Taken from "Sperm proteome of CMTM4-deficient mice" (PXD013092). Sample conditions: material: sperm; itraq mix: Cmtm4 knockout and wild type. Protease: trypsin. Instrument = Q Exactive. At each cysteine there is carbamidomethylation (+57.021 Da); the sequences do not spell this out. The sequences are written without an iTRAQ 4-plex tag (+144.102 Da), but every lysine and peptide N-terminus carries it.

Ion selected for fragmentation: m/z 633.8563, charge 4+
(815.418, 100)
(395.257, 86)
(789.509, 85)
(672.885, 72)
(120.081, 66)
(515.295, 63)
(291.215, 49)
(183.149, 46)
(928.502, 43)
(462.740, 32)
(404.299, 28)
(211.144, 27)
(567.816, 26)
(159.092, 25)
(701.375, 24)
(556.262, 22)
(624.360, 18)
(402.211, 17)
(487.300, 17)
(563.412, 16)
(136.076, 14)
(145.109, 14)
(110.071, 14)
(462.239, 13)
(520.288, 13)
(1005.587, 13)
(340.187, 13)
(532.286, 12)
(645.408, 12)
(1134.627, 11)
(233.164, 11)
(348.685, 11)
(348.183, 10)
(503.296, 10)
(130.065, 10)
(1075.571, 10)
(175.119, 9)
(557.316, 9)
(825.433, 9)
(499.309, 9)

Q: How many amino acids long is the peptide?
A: Residue count: 18.

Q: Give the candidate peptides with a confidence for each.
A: AEGLWNLFLPLETDPEKK, high

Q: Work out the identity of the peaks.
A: {"Imm-F": 120.081, "intact tag": 145.109, "Imm-W": 159.092, "internal LP-CO": 183.149, "internal LP": 211.144, "y1": 291.215, "internal PLE": 340.187, "y4++": 395.257, "b3": 402.211, "a4": 487.300, "y6++": 503.296, "b4": 515.295, "internal PLETD": 556.262, "y2": 563.412, "y7++": 567.816, "y8++": 624.360, "y9++": 672.885, "b5": 701.375, "y4": 789.509, "b6": 815.418, "b7": 928.502, "y6": 1005.587, "b8": 1075.571, "y7": 1134.627}

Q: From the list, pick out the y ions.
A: y1, y2, y4, y6, y7, y8 and y9.